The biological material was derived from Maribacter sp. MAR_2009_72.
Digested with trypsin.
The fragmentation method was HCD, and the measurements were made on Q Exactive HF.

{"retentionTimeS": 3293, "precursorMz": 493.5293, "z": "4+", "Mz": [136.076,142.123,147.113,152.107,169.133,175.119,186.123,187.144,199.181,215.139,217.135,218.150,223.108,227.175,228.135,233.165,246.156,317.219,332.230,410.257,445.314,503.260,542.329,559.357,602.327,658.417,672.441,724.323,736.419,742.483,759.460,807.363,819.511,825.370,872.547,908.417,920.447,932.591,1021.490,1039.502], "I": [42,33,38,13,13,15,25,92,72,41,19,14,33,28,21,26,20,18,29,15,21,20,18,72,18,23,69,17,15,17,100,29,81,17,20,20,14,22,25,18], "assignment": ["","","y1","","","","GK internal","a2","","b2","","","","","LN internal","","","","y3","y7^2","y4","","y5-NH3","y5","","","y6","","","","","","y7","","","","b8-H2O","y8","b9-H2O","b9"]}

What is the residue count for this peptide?
17 amino acid residues.

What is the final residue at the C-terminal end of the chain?
Lysine (K)

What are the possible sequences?
LTIDHQETTLFLNLGKK
How sure: 0.99
Alternative assignments: -

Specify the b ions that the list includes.
b2 and b9.

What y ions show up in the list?
y1, y3, y4, y5, y6, y7 and y8.

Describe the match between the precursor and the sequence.
The calculated m/z comes out at 493.5282, for an error of +2.2 ppm.